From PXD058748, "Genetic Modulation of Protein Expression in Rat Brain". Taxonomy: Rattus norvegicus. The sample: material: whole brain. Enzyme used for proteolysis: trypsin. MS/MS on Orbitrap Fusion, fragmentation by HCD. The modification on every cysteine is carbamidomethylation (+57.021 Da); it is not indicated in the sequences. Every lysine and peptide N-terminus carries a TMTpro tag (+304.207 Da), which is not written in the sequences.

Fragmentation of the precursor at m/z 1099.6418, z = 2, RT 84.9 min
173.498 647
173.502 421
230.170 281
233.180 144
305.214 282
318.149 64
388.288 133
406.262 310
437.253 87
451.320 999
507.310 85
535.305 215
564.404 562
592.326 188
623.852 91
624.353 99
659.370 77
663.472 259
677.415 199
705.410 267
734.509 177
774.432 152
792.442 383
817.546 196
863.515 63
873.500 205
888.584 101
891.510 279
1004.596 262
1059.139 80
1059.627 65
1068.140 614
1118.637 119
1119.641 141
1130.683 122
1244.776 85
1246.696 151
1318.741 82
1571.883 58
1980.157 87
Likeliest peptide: TEGLSVLNQAM[Oxidation]AVIK
Chance of being right: 99%
Other contenders: -
Intensity explained: 65% | Neutral mass: 2197.269 Da
Fragment matches:
- 451.320: y1
- 564.404: y2
- 663.472: y3
- 734.509: y4
- 406.262: b1
- 535.305: b2
- 592.326: b3
- 705.410: b4
- 792.442: b5
- 891.510: b6
- 1004.596: b7
- 1118.637: b8
- 1246.696: b9
- 817.546: y5-CH4SO
- 888.584: y6-CH4SO
- 1130.683: y8-CH4SO
- 774.432: b5-H2O
- 873.500: b6-H2O
- 507.310: a2
- 677.415: a4
- 863.515: a6
- 318.149: internal M[Oxidation]AV
- 305.214: cleaved tag
- 1119.641: b8 isotope